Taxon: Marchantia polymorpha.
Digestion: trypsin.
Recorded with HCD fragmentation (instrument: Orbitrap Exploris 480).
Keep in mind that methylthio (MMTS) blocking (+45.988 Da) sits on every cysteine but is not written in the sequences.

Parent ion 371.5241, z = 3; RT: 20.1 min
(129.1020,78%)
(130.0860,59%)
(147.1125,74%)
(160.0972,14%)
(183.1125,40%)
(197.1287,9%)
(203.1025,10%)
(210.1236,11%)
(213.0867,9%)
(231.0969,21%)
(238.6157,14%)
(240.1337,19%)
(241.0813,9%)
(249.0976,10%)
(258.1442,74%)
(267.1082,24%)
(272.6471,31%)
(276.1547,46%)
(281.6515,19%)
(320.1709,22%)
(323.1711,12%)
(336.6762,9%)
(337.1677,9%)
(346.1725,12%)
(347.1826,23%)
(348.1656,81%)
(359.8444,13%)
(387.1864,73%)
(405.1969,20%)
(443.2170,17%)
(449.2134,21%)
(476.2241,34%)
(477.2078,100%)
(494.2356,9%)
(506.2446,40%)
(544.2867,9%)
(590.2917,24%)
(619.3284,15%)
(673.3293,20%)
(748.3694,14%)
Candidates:
- QVHELTEEK (0.99)
Modified residues: none; Calculated mass: 1111.5510 Da; Error: -0.4 ppm; Explained intensity: 78%; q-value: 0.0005; Order not shown by the fragments: Q1-V2
Fragment assignments:
(129.1020,78%) [y1-H2O+]
(130.0860,59%) [y1-NH3+]
(147.1125,74%) [y1+]
(160.0972,14%) [?]
(183.1125,40%) [?]
(197.1287,9%) [?]
(203.1025,10%) [y3++]
(210.1236,11%) [b2-H2O+]
(213.0867,9%) [internal TE-H2O]
(231.0969,21%) [internal TE]
(238.6157,14%) [b4-H2O++]
(240.1337,19%) [?]
(241.0813,9%) [?]
(249.0976,10%) [internal HE-H2O]
(258.1442,74%) [y2-H2O+]
(267.1082,24%) [internal HE]
(272.6471,31%) [?]
(276.1547,46%) [y2+]
(281.6515,19%) [?]
(320.1709,22%) [?]
(323.1711,12%) [?]
(336.6762,9%) [?]
(337.1677,9%) [?]
(346.1725,12%) [b6-NH3++]
(347.1826,23%) [b3-H2O+]
(348.1656,81%) [b3-NH3+]
(359.8444,13%) [?]
(387.1864,73%) [y3-H2O+]
(405.1969,20%) [y3+]
(443.2170,17%) [y7++]
(449.2134,21%) [?]
(476.2241,34%) [b4-H2O+]
(477.2078,100%) [b4-NH3+]
(494.2356,9%) [b4+]
(506.2446,40%) [y4+]
(544.2867,9%) [?]
(590.2917,24%) [b5-NH3+]
(619.3284,15%) [y5+]
(673.3293,20%) [?]
(748.3694,14%) [y6+]